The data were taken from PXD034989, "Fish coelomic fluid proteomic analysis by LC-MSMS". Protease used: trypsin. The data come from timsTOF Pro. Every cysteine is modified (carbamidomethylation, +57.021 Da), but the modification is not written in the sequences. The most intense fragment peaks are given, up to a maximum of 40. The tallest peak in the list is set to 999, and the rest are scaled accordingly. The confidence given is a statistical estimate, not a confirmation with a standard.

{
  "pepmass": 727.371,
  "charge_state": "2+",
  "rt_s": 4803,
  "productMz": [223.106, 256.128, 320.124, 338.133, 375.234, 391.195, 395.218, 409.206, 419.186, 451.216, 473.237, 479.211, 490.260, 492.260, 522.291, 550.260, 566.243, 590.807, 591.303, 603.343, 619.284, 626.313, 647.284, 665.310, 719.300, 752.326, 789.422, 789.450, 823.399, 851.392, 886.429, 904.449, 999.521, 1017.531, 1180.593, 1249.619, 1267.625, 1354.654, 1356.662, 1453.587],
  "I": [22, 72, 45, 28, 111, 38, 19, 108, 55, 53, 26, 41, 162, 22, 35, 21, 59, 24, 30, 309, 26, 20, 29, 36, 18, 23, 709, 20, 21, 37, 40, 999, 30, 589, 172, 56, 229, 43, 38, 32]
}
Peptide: VSSYLDWIDTVR
Confidence: 99%
Modified residues: none; Chemical formula: C66H100N16O21; Matched intensity: 86%; Backbone bonds with an ion: 9 of 11; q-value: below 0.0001; Neutral mass: 1452.727 Da; Order not shown by the fragments: T10-R12
Peak annotations:
| m/z | ion |
|---|---|
| 256.128 | b3-H2O+ |
| 320.124 | internal-SSY-H2O |
| 338.133 | internal-SSY |
| 375.234 | y3+ |
| 395.218 | y6++ |
| 419.186 | b4-H2O+ |
| 451.216 | internal-SSYL |
| 473.237 | y4-NH3+ |
| 479.211 | internal-SYLD |
| 490.260 | y4+ |
| 603.343 | y5+ |
| 665.310 | b6+ |
| 789.422 | y6+ |
| 823.399 | a7+ |
| 851.392 | b7+ |
| 904.449 | y7+ |
| 999.521 | y8-H2O+ |
| 1017.531 | y8+ |
| 1180.593 | y9+ |
| 1249.619 | y10-H2O+ |
| 1267.625 | y10+ |
| 1354.654 | y11+ |